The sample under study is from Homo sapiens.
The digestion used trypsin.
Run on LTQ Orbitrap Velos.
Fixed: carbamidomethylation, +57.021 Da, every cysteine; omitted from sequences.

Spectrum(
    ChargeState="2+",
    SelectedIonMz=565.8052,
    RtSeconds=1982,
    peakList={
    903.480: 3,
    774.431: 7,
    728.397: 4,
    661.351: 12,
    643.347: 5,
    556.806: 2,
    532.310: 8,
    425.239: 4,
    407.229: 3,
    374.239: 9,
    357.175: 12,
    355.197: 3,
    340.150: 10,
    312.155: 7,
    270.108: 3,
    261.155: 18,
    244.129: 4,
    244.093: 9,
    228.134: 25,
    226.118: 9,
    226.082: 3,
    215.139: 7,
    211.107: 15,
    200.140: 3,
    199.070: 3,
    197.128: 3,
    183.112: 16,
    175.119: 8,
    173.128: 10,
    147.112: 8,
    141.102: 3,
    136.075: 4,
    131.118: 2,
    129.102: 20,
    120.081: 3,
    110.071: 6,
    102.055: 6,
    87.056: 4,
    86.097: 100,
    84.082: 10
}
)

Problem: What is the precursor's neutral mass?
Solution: A neutral mass of 1129.596 Da follows from (m/z − 1.00728) × 2.

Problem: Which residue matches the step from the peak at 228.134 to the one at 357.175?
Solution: gap=129.041; residue=glutamate (E); residue mass=129.043

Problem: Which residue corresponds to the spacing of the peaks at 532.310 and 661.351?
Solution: A gap of 129.041 fits glutamate (E), residue mass 129.043.

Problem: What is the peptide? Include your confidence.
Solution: LNEIEGTLNK
Confidence: 99%

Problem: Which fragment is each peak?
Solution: {"y1": 147.11, "y2": 261.16, "y3": 374.24, "y5": 532.31, "y6": 661.35, "y7": 774.43, "y8": 903.48, "b2": 228.13, "b3": 357.18, "y1-H2O": 129.10, "y2-NH3": 244.13, "y6-H2O": 643.35, "b2-NH3": 211.11, "b3-NH3": 340.15, "a2": 200.14, "precursor-H2O²⁺": 556.81, "int TL-H2O": 197.13, "int TL": 215.14, "int NE-H2O": 226.08, "int NE": 244.09, "K-NH3 immonium": 84.08, "L/I immonium": 86.10, "N immonium": 87.06, "E immonium": 102.06}

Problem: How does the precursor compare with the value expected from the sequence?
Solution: Error in ppm: -1.8 (calculated m/z 565.8062).

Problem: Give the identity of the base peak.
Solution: What appears at m/z 86.097 is L/I immonium, namely the immonium ion of leucine or isoleucine.

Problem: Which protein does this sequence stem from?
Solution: Laminin subunit gamma-1 (LAMC1, P11047), residues 1535 to 1544.

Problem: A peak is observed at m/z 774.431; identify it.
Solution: The ion y7 accounts for m/z 774.431: the last 7 residues (IEGTLNK), charge 1+.